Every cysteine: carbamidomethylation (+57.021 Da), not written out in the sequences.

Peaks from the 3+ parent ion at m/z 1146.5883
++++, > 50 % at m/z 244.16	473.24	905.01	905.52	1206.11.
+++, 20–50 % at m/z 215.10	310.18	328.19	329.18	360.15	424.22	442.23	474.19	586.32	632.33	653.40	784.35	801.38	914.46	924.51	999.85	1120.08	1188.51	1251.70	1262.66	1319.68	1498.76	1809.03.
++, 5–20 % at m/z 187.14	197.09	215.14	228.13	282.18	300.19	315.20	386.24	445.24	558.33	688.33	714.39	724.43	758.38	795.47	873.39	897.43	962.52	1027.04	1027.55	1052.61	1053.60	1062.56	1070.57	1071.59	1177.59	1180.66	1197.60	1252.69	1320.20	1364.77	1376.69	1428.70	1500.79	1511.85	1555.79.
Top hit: (+42.01)-ATLNPFDLLGDDAEDPSLFIAQKEAAPVAAAPK
Estimated confidence: 99%
Formula: C155H241N37O51 | Theoretical neutral mass: 3436.7402 Da | Precursor error: +0.8 ppm | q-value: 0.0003 | From protein: Plasminogen activator inhibitor 1 RNA-binding protein-like (LOC104217876, A0A1U7VJK4) | Protein positions: 2-34 | Order not fixed by the main ion series: A1-T2, P5-F6, P16-L18, P27-A29, P32-K33
Matched peaks: 187.14 is internal TL-CO; 197.09 is b2-H2O; 215.10 is b2; 215.14 is internal TL; 228.13 is internal LN; 244.16 is y2; 300.19 is a3; 310.18 is b3-H2O; 315.20 is y3; 328.19 is b3; 329.18 is internal TLN; 360.15 is internal PFD; 386.24 is y4; 424.22 is b4-H2O; 442.23 is b4; 445.24 is internal PSLF; 473.24 is internal PFDL; 558.33 is internal PSLFI; 586.32 is internal PFDLL; 653.40 is y7; 724.43 is y8; 784.35 is b7-NH3; 795.47 is y9; 801.38 is b7; 897.43 is b8-NH3; 905.01 is y18++; 905.52 is y18++ 13C; 914.46 is b8; 924.51 is y10; 962.52 is y19++; 1027.04 is y20++; 1027.55 is b9; 1052.61 is y11; 1062.56 is y21++; 1120.08 is y22++; 1177.59 is y23++; 1180.66 is y12; 1197.60 is y24-NH3++; 1206.11 is y24++; 1251.70 is y13; 1262.66 is y25++; 1364.77 is y14; 1376.69 is y27++; 1498.76 is y29++; 1511.85 is y15; 1555.79 is y30++; 1809.03 is y18

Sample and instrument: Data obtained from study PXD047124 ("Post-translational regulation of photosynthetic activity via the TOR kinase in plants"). Organism(s): Nicotiana benthamiana. The sample: material: leaf; treatment: vehicle (DMSO). Proteins were proteolysed with trypsin. Tandem mass spectra were obtained on Q Exactive by means of HCD fragmentation.